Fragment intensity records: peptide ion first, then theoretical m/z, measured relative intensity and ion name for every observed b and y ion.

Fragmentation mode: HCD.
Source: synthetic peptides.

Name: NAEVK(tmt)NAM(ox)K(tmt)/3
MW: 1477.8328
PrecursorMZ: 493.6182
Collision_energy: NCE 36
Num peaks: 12
186.087 72 b2
262.159 9 y2++
315.130 46 b3
376.276 100 y1
414.198 11 b4
523.311 55 y2
533.328 59 y5++
582.862 32 y6++
594.348 23 y3
647.384 18 y7++
708.391 24 y4
771.456 8 b5

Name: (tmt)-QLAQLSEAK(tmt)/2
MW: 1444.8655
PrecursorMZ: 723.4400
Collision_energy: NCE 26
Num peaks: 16
358.229 100 b1
376.276 45 y1
447.313 65 y2
471.313 71 b2
542.350 63 b3
576.355 28 y3
663.387 72 y4
670.409 59 b4
776.472 55 y5
783.493 47 b5
870.525 15 b6
904.530 51 y6
975.567 69 y7
999.567 45 b7
1070.604 23 b8
1088.651 69 y8

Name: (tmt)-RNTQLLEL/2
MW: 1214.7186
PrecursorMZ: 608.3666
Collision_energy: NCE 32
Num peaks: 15
132.102 4 y1
261.145 3 y2
365.214 11 b4++
374.229 2 y3
386.271 2 b1
421.756 31 b5++
478.298 52 b6++
487.313 2 y4
500.314 2 b2
542.819 100 b7++
601.362 1 b3
729.421 4 b4
842.505 10 b5
955.589 9 b6
1084.631 3 b7

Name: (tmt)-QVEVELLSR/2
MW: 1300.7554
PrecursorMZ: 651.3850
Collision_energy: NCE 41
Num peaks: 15
175.119 62 y1
262.151 14 y2
358.229 54 b1
375.235 9 y3
457.297 27 b2
488.319 38 y4
586.340 71 b3
617.362 8 y5
685.408 45 b4
716.430 26 y6
814.451 100 b5
845.473 15 y7
927.535 25 b6
944.541 24 y8
1040.619 4 b7

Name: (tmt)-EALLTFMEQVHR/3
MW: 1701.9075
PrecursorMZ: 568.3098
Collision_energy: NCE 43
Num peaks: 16
156.593 2 y2++
175.119 35 y1
312.178 15 y2
359.213 22 b1
400.198 1 y6++
411.246 13 y3
430.250 76 b2
539.305 21 y4
543.334 100 b3
656.418 40 b4
668.347 28 y5
757.466 20 b5
799.388 24 y6
904.534 3 b6
946.456 10 y7
1047.504 5 y8

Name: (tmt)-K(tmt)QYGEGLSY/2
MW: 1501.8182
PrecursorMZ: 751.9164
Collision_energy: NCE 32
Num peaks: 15
182.081 7 y1
269.113 14 y2
468.289 9 b4++
532.811 49 b5++
561.321 100 b6++
587.428 10 b1
617.863 87 b7++
661.379 59 b8++
715.487 7 b2
788.346 1 y7
878.550 5 b3
935.571 4 b4
1064.614 7 b5
1121.635 10 b6
1234.720 5 b7

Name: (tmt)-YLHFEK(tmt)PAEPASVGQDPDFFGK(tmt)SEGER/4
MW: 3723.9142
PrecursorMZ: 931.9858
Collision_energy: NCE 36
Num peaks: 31
175.119 15 y1
361.183 7 y3
393.234 14 b1
496.272 2 y7++
506.318 13 b2
525.297 3 b9+++
569.806 2 y8++
577.258 3 y5
610.338 1 b12+++
638.876 20 b6++
643.341 43 y9++
661.992 2 y16+++
722.921 6 b8++
749.380 100 y11++
787.443 26 b9++
790.445 6 b4
835.969 4 b10++
871.488 8 b11++
899.434 3 y14++
915.004 7 b12++
919.488 10 b5
964.538 4 b13++
991.537 6 y7
992.484 4 y16++
1076.529 15 y18++
1114.591 22 b16++
1220.631 5 b18++
1225.095 7 y21++
1285.674 5 y9
1497.754 7 y11
1574.839 3 b22++

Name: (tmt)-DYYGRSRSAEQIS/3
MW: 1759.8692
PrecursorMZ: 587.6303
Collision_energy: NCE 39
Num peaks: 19
106.050 21 y1
219.134 17 y2
345.197 79 b1
442.727 15 b5++
486.243 4 b6++
508.260 35 b2
517.273 4 y9++
545.784 4 y10++
547.272 4 y5
564.293 6 b7++
607.809 4 b8++
643.328 12 b9++
671.324 13 b3
707.849 100 b10++
708.847 75 y12++
728.345 15 b4
771.879 40 b11++
790.405 4 y7
877.437 12 y8

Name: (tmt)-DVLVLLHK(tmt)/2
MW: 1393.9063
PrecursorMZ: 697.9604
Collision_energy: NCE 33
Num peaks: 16
345.197 46 b1
376.276 75 y1
444.266 46 b2
476.331 3 y6++
513.335 100 y2
525.865 3 y7++
557.350 69 b3
626.419 54 y3
656.418 88 b4
739.503 68 y4
769.502 88 b5
838.571 43 y5
882.586 69 b6
951.655 32 y6
1019.645 17 b7
1050.724 26 y7

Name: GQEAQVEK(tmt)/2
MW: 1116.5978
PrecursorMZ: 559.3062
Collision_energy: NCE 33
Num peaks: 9
186.087 61 b2
315.130 30 b3
376.276 43 y1
386.167 14 b4
505.318 100 y2
604.387 88 y3
732.445 54 y4
803.482 38 y5
932.525 16 y6